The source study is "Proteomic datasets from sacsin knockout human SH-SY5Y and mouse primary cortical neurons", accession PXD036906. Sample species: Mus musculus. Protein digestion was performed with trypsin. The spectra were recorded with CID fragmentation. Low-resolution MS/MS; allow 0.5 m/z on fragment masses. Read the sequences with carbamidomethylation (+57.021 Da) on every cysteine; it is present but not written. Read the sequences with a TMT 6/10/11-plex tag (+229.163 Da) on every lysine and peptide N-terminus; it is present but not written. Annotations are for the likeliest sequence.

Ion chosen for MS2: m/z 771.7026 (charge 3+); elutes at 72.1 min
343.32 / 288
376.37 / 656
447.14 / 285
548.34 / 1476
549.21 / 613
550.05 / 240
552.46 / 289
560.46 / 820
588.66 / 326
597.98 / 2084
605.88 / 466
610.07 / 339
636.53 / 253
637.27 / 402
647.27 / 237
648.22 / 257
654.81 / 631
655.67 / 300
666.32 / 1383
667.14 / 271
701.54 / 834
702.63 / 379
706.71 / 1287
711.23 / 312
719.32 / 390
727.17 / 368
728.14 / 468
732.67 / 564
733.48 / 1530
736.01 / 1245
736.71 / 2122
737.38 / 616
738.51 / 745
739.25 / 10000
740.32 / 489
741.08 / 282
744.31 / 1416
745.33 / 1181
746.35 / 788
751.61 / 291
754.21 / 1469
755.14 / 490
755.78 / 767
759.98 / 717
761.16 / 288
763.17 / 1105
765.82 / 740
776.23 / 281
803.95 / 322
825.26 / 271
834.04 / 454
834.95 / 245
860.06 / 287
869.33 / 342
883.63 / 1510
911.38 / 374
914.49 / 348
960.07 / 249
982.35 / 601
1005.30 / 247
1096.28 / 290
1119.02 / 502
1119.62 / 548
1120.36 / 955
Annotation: 376.37 -> y1+ +K, 548.34 -> y3+ +TA, 647.27 -> y4+ +V, 744.31 -> y5+ +P, 911.38 -> y6+ +S(ph), 982.35 -> y7+ +A, 597.98 -> y9++ +PD, 654.81 -> y10++ +N, 1005.30 -> b7+, 1119.62 -> b8+ +N, 560.46 -> b8++, 883.63 -> b14++, 605.88 -> y10-H3PO4++, 736.71 -> b12-H3PO4++, 666.32 -> b10++ or y16+++, 739.25 -> parent-H3PO4+++
Sequence: SHSS(ph)PSLNPDAS(ph)PVTAK
Probability: 60%
Next best: SHS(ph)SPSLNPDAS(ph)PVTAK (prob. 20%); S(ph)HSSPSLNPDAS(ph)PVTAK (prob. 10%); SHSSPS(ph)LNPDAS(ph)PVTAK (prob. 10%)
The fragments leave the site open.
Precursor neutral mass: 2312.086 Da